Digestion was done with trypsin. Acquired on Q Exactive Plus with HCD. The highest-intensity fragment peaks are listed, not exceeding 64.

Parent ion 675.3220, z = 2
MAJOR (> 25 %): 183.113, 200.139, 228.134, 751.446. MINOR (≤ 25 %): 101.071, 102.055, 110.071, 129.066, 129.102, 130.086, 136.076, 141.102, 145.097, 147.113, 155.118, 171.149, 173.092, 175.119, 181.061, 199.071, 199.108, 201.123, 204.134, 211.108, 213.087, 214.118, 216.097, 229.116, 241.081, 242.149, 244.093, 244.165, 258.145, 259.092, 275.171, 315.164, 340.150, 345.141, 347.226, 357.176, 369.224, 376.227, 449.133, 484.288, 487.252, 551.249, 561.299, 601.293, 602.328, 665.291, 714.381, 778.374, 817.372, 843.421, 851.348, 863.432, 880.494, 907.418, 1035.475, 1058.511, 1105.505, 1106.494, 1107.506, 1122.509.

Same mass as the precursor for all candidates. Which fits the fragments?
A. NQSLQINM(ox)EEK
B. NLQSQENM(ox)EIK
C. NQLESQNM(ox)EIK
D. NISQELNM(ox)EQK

The answer is D, NISQELNM(ox)EQK. Count the b and y ions that match: 2 for A, 4 for B, 2 for C and 10 for D.

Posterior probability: 0.99
Fragment ions:
- 101.07: imm. Q
- 102.06: imm. E
- 129.10: y1-18
- 130.09: y1-17
- 147.11: y1
- 200.14: a2
- 211.11: b2-17
- 228.13: b2
- 258.15: y2-17
- 275.17: y2
- 315.16: b3
- 345.14: internal SQE
- 357.18: internal ELN
- 487.25: y4-64
- 551.25: y4
- 601.29: y5-64
- 665.29: y5
- 714.38: y6-64
- 778.37: y6
- 843.42: y7-64
- 907.42: y7
- 1035.48: y8
- 1058.51: y9-64
- 1122.51: y9